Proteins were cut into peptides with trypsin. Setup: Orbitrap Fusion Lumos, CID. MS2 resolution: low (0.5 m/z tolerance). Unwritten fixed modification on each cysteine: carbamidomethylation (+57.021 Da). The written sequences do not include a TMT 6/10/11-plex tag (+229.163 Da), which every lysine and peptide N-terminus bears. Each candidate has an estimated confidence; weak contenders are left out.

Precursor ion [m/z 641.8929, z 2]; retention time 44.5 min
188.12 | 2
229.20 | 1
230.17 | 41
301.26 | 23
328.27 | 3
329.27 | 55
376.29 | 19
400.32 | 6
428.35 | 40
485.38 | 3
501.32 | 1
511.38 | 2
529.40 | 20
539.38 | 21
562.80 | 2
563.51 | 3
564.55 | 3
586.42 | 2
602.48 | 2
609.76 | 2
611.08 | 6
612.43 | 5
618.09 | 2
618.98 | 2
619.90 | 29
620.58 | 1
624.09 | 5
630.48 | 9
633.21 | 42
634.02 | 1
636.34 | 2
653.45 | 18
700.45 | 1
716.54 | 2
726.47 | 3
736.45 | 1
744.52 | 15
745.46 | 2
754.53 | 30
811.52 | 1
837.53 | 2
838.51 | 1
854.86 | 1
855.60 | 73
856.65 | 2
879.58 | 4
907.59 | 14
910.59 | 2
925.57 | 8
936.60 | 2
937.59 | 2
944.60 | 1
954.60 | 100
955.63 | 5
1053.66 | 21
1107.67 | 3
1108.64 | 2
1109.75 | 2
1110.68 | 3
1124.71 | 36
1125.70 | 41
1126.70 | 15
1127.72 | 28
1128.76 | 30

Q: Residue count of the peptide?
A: Residues: 7.

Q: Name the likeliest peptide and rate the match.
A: VVTTNYK [99%]

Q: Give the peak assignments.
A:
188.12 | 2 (n/a)
229.20 | 1 (n/a)
230.17 | 41 (n/a)
301.26 | 23 (a1+)
328.27 | 3 (n/a)
329.27 | 55 (b1+)
376.29 | 19 (y1+)
400.32 | 6 (a2+)
428.35 | 40 (b2+)
485.38 | 3 (n/a)
501.32 | 1 (n/a)
511.38 | 2 (n/a)
529.40 | 20 (b3+)
539.38 | 21 (y2+)
562.80 | 2 (n/a)
563.51 | 3 (n/a)
564.55 | 3 (n/a)
586.42 | 2 (n/a)
602.48 | 2 (n/a)
609.76 | 2 (n/a)
611.08 | 6 (n/a)
612.43 | 5 (b4-H2O+)
618.09 | 2 (n/a)
618.98 | 2 (n/a)
619.90 | 29 (n/a)
620.58 | 1 (n/a)
624.09 | 5 (n/a)
630.48 | 9 (b4+)
633.21 | 42 (parent-H2O++)
634.02 | 1 (n/a)
636.34 | 2 (y3-NH3+)
653.45 | 18 (y3+)
700.45 | 1 (n/a)
716.54 | 2 (n/a)
726.47 | 3 (b5-H2O+)
736.45 | 1 (n/a)
744.52 | 15 (b5+)
745.46 | 2 (b5+ M+1)
754.53 | 30 (y4+)
811.52 | 1 (n/a)
837.53 | 2 (n/a)
838.51 | 1 (n/a)
854.86 | 1 (n/a)
855.60 | 73 (y5+)
856.65 | 2 (y5+ M+1)
879.58 | 4 (a6+)
907.59 | 14 (b6+)
910.59 | 2 (n/a)
925.57 | 8 (n/a)
936.60 | 2 (y6-H2O+)
937.59 | 2 (n/a)
944.60 | 1 (n/a)
954.60 | 100 (y6+)
955.63 | 5 (y6+ M+1)
1053.66 | 21 (n/a)
1107.67 | 3 (n/a)
1108.64 | 2 (n/a)
1109.75 | 2 (n/a)
1110.68 | 3 (n/a)
1124.71 | 36 (n/a)
1125.70 | 41 (n/a)
1126.70 | 15 (n/a)
1127.72 | 28 (n/a)
1128.76 | 30 (n/a)

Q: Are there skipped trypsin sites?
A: None.

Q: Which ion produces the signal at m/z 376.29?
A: The ion y1+ accounts for m/z 376.29: the last residue (K), charge 1+.